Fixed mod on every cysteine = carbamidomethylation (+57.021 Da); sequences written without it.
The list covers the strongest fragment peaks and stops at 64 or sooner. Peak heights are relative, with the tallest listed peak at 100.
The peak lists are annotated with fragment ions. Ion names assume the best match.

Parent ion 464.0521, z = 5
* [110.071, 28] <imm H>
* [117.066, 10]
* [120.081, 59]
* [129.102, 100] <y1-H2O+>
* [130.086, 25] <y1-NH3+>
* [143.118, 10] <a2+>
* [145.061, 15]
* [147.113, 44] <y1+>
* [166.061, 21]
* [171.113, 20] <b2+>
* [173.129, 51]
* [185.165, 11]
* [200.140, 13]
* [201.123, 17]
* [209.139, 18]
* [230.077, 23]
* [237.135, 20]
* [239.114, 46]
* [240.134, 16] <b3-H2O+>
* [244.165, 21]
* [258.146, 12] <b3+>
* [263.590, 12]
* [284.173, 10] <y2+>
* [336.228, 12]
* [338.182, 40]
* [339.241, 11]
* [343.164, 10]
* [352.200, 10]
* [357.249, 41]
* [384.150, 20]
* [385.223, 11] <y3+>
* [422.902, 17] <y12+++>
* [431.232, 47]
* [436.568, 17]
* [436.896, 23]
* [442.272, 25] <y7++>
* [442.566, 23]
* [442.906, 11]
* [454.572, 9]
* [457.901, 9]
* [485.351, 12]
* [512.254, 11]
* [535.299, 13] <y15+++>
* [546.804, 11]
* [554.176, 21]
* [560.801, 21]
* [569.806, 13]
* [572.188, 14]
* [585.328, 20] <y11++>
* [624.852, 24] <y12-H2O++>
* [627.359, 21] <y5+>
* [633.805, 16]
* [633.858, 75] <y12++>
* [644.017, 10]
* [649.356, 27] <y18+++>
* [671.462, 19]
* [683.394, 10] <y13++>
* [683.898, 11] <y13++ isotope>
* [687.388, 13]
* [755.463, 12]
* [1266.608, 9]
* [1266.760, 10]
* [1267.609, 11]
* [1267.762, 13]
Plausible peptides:
1. IGSLDNITHVPGGGN[Deamidated]KKIETHK, probable
Modifications: deamidation on N15; Formula: C100H166N30O33; Precursor error: +0.3 ppm; Backbone bonds with an ion: 12 of 21; Protein match: Microtubule-associated protein tau (MAPT, P10636); Protein positions: 671-692; Precursor neutral mass: 2315.224 Da; Residues the ladder does not order: I1-G2, D5-I7, T8-H9, G12-N15, I18-E19

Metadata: The sample was prepared from Homo sapiens. The protein sample was treated with trypsin for digestion. Acquired with HCD fragmentation.